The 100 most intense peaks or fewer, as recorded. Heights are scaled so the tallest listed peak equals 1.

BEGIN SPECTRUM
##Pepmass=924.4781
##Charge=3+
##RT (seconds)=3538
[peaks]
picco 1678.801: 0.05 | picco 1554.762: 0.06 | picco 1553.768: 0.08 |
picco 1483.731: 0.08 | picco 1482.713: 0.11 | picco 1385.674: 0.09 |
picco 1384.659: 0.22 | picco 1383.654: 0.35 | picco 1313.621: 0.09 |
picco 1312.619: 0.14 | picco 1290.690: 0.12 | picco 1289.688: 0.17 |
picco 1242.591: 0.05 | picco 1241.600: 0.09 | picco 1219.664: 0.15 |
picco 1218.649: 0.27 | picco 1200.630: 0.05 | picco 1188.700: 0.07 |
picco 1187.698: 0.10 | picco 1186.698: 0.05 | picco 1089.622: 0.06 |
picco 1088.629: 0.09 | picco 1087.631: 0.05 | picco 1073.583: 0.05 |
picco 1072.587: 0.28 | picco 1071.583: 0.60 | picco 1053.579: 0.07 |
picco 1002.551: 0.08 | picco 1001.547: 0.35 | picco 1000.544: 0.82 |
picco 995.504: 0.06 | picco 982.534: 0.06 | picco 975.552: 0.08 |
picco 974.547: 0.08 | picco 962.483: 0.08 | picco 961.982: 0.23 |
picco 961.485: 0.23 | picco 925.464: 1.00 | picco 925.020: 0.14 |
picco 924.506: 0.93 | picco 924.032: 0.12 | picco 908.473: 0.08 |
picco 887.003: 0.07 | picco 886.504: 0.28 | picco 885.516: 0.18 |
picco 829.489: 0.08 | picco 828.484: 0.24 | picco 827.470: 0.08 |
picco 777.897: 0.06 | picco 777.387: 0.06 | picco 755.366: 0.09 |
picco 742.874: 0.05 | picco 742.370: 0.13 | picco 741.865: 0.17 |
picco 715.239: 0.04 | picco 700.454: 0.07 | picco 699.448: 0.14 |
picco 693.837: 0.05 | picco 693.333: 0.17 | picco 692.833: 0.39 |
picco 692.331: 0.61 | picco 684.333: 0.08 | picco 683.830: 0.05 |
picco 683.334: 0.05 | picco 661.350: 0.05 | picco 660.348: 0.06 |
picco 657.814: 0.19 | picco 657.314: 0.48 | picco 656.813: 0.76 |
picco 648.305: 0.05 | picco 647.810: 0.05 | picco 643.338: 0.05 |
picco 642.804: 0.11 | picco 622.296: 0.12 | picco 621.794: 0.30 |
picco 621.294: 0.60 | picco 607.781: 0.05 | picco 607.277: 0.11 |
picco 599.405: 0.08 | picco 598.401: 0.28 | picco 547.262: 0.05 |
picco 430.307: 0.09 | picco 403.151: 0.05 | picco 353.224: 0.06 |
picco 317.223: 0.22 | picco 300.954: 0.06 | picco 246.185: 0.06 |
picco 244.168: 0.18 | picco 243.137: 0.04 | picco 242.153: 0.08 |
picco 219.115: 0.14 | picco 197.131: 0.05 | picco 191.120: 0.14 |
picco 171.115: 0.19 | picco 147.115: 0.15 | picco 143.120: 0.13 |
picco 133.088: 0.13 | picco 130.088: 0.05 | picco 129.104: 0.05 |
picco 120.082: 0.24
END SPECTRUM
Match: AVLEMVHQSMDAAVAFAN[Deamidated]GETPAIAVK (very strong)
PTMs: deamidation on N18 | Chemical formula: C121H195N31O39S2 | Cleavages seen: 18 of 26 | Precursor neutral mass: 2770.412 Da | Residues whose order the peaks leave open: A1-V2, L3-Q8, M10-D11, P22-A23
Fragment matches:
1000.544	y10
656.813	b12++
692.331	b13++
1071.583	y11
621.294	b11++
657.314	b12++ isotope
692.833	b13++ isotope
1001.547	y10 isotope
1383.654	b13
621.794	b11++ isotope
1072.587	y11 isotope
598.401	y6
1218.649	y12
120.082	immonium F
828.484	y8
1384.659	b13 isotope
317.223	y3
657.814	b12++ 2nd isotope
171.115	b2
885.516	y9
1289.688	y13
741.865	b14++
693.333	b13++ 2nd isotope
147.115	y1
699.448	y7
191.120	internal AF-CO
219.115	internal AF
1312.619	b12
742.370	b14++ isotope
143.120	a2
622.296	b11++ 2nd isotope
1290.690	y13 isotope
1482.713	b14
1385.674	b13 2nd isotope
1313.621	b12 isotope
430.307	y4
908.473	b8
829.489	y8 isotope
1002.551	y10 2nd isotope
599.405	y6 isotope
684.333	b13-H2O++ 2nd isotope
1553.768	b15
242.153	internal AAV
700.454	y7 isotope
1053.579	y11-H2O
246.185	y2
995.504	b9
777.387	b15++
353.224	internal PAIA
982.534	y10-H2O
1554.762	b15 isotope
1073.583	y11 2nd isotope
129.104	y1-H2O
648.305	b12-NH3++
130.088	y1-NH3
683.830	b13-H2O++ isotope
647.810	b12-H2O++
693.837	b13++ 3rd isotope
683.334	b13-H2O++
1200.630	y12-H2O
742.874	b14++ 2nd isotope
403.151	internal N[Deamidated]GET
243.137	internal LE

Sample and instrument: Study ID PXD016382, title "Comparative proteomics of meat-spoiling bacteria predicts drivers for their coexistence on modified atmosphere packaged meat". The sample: material: bacterial cells; medium: meat simulation medium; time: exponential growth phase. Proteins were subjected to digestion with trypsin. These are HCD spectra acquired on Q Exactive HF-X.